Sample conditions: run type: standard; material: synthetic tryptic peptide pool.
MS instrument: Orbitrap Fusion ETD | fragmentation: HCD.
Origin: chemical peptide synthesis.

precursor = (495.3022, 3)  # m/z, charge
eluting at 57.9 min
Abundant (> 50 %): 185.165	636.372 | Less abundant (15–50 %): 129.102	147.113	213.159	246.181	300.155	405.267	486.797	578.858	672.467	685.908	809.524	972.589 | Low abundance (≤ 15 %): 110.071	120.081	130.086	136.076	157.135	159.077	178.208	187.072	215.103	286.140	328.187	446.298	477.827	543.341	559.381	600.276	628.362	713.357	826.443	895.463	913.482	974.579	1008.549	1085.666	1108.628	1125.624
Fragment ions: 147.113 -> y(1), 246.181 -> y(2), 446.298 -> y(4), 559.381 -> y(5), 672.467 -> y(6), 809.524 -> y(7), 405.267 -> y(7)++, 972.589 -> y(8), 486.797 -> y(8)++, 1085.666 -> y(9), 543.341 -> y(9)++, 578.858 -> y(10)++, 636.372 -> y(11)++, 685.908 -> y(12)++, 213.159 -> b(2), 328.187 -> b(3), 1125.624 -> b(10), 129.102 -> y(1)-H2O, 130.086 -> y(1)-NH3, 185.165 -> a(2), 159.077 -> int DA-CO, 187.072 -> int DA, 215.103 -> int VD, 286.140 -> int VDA, 300.155 -> int DAL, 110.071 -> H immonium, 136.076 -> Y immonium
Possible sequences:
* LVDALYHLLSIVK - 99%
Formula: C71H118N16O18; Calculated mass: 1482.8810 Da; Precursor error: +2.5 ppm; Explained intensity: 85%; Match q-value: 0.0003; Neutral mass: 1482.885 Da; Peptide ends: one end was not made by the enzyme; Stretches of unproven order: none